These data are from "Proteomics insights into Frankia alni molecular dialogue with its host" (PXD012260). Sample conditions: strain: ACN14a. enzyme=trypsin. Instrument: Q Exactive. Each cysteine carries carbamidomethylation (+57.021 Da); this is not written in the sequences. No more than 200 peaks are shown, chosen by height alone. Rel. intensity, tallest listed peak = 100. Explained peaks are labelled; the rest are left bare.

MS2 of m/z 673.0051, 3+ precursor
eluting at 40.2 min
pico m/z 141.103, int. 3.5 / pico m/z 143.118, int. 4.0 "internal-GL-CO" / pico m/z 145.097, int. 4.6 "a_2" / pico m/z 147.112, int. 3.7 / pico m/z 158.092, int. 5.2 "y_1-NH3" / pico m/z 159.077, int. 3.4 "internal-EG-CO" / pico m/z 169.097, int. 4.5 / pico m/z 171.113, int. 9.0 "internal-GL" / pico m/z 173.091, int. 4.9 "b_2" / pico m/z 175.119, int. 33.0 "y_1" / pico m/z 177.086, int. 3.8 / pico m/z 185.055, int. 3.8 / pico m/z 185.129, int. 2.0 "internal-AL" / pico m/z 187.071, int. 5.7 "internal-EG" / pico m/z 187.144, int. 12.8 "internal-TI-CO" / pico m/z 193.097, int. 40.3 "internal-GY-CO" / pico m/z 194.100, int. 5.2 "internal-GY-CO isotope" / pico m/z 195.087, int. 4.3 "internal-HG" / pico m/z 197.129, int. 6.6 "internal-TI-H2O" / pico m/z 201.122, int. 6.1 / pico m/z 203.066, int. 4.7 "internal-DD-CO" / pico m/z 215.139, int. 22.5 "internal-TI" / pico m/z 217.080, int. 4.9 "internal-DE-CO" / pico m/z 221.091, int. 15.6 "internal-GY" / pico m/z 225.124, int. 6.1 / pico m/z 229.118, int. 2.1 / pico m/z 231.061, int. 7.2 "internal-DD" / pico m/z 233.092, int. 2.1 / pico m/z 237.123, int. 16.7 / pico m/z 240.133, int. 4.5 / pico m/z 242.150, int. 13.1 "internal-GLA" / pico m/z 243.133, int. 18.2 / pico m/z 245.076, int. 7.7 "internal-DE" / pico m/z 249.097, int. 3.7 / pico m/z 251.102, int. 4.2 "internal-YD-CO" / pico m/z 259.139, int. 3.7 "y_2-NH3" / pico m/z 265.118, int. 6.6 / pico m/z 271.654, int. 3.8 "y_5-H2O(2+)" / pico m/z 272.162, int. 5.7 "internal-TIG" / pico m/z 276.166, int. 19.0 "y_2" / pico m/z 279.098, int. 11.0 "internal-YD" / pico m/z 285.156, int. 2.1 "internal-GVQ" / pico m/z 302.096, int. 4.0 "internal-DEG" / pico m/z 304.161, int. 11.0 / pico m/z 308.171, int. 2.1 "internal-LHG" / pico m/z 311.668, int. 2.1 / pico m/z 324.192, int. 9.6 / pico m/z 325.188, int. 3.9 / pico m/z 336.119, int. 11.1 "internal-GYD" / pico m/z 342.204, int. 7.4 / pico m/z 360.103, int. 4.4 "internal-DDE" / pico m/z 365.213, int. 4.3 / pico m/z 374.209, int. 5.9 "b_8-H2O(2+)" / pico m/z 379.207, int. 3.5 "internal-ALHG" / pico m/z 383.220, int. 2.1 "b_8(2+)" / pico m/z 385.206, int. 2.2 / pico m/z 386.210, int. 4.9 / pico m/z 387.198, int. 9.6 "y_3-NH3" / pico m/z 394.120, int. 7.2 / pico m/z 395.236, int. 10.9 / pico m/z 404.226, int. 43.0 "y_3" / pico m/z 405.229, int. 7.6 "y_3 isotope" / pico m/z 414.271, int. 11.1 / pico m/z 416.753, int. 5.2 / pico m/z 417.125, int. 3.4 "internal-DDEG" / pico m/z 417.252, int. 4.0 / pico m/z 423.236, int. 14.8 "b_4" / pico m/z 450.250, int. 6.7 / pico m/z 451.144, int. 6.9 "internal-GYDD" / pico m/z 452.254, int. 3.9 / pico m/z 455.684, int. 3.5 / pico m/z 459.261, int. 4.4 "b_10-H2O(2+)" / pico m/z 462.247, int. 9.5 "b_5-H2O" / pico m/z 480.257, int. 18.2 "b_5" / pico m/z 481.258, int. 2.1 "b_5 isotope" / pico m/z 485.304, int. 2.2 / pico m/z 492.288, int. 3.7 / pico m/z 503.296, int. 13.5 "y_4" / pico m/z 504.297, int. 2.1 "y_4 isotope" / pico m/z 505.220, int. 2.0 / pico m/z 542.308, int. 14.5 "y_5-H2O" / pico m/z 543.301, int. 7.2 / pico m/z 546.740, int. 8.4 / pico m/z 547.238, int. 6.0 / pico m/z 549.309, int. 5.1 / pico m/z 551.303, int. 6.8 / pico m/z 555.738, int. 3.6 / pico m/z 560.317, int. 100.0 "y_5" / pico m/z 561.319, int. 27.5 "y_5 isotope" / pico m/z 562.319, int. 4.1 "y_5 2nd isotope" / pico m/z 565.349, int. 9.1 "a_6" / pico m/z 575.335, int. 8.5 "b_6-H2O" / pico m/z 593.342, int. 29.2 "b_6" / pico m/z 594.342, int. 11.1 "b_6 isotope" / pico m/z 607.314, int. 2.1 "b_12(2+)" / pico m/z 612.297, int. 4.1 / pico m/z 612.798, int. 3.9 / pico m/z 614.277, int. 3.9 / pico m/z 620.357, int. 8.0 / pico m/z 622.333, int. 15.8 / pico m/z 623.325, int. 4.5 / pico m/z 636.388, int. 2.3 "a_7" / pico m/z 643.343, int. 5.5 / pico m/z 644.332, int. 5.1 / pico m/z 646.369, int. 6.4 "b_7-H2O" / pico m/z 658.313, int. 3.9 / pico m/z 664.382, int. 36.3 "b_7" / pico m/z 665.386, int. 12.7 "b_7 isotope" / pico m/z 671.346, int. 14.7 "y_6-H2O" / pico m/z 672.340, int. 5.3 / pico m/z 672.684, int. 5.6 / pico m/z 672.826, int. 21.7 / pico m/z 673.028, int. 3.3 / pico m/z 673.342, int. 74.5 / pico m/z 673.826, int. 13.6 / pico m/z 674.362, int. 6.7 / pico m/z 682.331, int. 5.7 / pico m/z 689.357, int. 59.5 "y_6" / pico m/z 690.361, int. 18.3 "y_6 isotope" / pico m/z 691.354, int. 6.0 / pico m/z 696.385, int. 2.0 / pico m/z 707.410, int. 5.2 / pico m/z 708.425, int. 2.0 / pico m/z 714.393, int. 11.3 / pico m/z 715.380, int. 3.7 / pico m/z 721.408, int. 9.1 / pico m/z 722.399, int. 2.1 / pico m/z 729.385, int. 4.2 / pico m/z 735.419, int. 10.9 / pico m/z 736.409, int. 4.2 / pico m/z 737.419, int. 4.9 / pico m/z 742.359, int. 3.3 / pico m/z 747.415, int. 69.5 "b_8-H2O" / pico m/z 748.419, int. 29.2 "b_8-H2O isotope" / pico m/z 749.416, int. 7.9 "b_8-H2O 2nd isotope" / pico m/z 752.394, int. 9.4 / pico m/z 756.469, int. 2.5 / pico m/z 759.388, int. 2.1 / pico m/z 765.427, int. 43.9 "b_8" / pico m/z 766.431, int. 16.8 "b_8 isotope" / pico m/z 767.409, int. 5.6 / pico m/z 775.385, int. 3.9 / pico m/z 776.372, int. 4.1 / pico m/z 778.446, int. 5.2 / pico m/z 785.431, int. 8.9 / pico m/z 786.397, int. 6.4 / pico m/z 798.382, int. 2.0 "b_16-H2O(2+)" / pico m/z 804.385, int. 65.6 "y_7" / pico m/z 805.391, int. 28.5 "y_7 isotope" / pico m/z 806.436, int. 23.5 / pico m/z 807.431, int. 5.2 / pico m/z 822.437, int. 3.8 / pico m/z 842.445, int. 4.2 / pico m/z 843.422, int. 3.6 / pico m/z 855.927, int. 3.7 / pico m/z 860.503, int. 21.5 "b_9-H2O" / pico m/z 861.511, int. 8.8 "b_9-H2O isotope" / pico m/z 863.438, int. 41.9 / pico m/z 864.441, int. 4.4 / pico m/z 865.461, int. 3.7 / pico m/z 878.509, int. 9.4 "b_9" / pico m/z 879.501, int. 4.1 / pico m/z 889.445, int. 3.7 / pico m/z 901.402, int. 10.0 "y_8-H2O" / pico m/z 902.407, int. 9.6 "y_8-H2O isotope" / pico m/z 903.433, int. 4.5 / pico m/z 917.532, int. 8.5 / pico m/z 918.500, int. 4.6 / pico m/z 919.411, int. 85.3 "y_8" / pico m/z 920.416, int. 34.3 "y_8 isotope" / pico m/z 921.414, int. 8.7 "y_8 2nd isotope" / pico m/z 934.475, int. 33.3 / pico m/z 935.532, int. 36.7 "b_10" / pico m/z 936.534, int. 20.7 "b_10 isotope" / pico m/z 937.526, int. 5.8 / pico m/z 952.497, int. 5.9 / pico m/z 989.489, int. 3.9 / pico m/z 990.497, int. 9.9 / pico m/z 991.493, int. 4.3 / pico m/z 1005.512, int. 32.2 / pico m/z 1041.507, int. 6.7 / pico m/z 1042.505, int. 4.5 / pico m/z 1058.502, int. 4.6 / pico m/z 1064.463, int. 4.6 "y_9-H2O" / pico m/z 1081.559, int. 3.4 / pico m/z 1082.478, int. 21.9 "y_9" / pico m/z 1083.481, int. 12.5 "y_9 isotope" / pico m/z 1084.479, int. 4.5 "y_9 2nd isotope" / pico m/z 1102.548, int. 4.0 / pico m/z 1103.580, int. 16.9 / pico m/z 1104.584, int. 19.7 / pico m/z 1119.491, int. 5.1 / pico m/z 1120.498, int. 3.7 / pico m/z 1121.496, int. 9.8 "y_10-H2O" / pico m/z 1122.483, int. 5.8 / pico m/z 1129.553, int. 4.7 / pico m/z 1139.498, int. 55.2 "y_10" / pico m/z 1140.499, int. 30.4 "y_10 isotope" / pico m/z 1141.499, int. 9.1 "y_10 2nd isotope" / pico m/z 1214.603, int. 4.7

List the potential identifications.
TALHGLATIGYDDEGVQTR, probability 99%

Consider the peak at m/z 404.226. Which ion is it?
m/z 404.226, ion y_3, the last 3 residues (QTR), charge 1+.